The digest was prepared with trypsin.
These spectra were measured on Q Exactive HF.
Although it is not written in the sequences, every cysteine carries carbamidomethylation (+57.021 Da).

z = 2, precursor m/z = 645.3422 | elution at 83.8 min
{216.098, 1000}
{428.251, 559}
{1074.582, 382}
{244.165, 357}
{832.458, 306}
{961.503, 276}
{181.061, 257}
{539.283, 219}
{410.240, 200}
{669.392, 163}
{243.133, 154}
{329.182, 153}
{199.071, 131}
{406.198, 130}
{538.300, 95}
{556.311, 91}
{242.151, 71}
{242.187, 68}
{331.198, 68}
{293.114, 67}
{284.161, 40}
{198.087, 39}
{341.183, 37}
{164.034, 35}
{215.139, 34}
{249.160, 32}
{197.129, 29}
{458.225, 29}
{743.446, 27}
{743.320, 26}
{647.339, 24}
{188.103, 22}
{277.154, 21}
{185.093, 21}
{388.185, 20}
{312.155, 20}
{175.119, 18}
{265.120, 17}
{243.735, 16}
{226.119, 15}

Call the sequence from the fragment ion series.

Precursor neutral mass is 1288.670 Da (m/z 645.3422, charge state 2+).

Stepping through the y ions from the C-terminus, beginning from water plus a proton (19.018):
y2 244.165: +225.147 = a mass that would fit K + P
y3 331.198: +87.033 = S
y4 428.251: +97.053 = P
y5 556.311: +128.060 = Q
y6 669.392: +113.081 = L/I
y7 832.458: +163.066 = Y
y8 961.503: +129.045 = E
y9 1074.582: +113.079 = L/I
MH+ minus the last y ion: 215.10 = a mass that would fit N + T, or Q + S

b ladder as read from the N-terminus, with a proton (1.007) as the base:
b2 216.098: +215.091 = a mass that would fit N + T, or Q + S
b3 329.182: +113.084 = L/I
b4 458.225: +129.043 = E

From these steps alone: (215.091 Da)LEYLQPS(225.147 Da). Any L could be I.

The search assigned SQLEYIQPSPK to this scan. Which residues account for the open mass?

The gap of 215.091 is SQ, calculated 215.091.
The gap of 225.147 is PK, calculated 225.148.
The peptide's calculated mass is 1288.666 Da.

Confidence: 0.99
Peaks accounted for:
244.165	y2
331.198	y3
428.251	y4
556.311	y5
669.392	y6
832.458	y7
961.503	y8
1074.582	y9
216.098	b2
329.182	b3
458.225	b4
410.240	y4-H2O
538.300	y5-H2O
539.283	y5-NH3
198.087	b2-H2O
199.071	b2-NH3
312.155	b3-NH3
188.103	a2
185.093	internal PS
215.139	internal LE-CO
226.119	internal QP
242.151	internal QL
243.133	internal LE
249.160	internal YI-CO
265.120	internal EY-CO
277.154	internal YI
293.114	internal EY
388.185	internal LEY-H2O
406.198	internal LEY